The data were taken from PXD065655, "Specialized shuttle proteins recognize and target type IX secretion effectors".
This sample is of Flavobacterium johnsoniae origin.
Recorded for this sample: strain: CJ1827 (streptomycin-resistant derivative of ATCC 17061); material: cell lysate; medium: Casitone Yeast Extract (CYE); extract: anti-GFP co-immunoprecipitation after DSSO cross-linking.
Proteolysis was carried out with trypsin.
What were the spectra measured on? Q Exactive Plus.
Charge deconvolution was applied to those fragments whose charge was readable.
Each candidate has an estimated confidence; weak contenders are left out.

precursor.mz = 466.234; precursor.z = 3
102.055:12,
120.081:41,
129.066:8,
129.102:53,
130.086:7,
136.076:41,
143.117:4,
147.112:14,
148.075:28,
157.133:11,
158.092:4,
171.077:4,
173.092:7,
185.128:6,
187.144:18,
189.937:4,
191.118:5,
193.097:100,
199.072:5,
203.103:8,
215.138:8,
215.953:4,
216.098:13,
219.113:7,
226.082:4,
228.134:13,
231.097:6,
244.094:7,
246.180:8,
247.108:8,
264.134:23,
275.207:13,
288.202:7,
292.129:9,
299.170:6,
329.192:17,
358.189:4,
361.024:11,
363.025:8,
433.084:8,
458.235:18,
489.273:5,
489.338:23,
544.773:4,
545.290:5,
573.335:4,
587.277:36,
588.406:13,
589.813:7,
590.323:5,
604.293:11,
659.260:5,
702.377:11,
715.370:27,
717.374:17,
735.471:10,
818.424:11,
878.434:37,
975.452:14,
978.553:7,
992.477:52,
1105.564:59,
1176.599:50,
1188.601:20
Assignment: (cam)-YALNYKEEGPR (prob. 0.80)
Neutral mass: 1395.680 Da
Annotation: 193.097 is a1, 1105.564 is y9, 992.477 is y8, 1176.599 is y10, 136.076 is immonium Y, 878.434 is y7, 587.277 is y5, 715.370 is y6, 264.134 is a2, 458.235 is y4, 329.192 is y3, 975.452 is y8-NH3, 228.134 is int. LN, 102.055 is immonium E, 157.133 is int. AL-CO, 292.129 is b2, 299.170 is int. ALN, 185.128 is int. AL, 544.773 is y9-NH3^2, 158.092 is y1-NH3, 358.189 is y6^2